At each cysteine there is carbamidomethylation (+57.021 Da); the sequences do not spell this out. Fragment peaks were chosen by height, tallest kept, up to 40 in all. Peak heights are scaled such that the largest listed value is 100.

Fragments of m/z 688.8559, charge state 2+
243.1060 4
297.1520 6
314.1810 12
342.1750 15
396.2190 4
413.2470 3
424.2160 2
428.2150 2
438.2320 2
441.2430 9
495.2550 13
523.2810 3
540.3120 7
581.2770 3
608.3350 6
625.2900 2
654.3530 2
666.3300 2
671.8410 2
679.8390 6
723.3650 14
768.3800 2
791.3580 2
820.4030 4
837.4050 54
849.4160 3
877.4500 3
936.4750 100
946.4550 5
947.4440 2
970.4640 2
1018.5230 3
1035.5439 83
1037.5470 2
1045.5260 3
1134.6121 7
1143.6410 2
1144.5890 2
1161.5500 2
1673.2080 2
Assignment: GANVVVNDLGGSFK, probability 0.99
Calculated mass: 1375.7096 Da
Mass error: -9.0 ppm
Intensity explained: 85%
Bonds covered: 8 of 13
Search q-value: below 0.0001
Protein's organism: Periconia digitata
Observed mass: 1375.697 Da
Residues the ladder does not order: G1-N3, G11-K14
Fragment matches: y4 = 438.23, y5 = 495.26, y6 = 608.34, y7 = 723.37, y8 = 837.41, y9 = 936.48, y10 = 1035.54, y11 = 1134.61, b3 = 243.11, b4 = 342.18, b5 = 441.24, b6 = 540.31, b7 = 654.35, y10-NH3 = 1018.52, b5-NH3 = 424.22, b6-NH3 = 523.28, a4 = 314.18, a5 = 413.25, int VVND = 428.22

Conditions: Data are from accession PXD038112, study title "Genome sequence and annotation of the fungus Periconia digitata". The sample comes from Periconia digitata. Sample details: strain: Y3 (CNCM I-4278); material: mycelium. Protein digestion was performed with trypsin. MS/MS acquired on timsTOF Pro.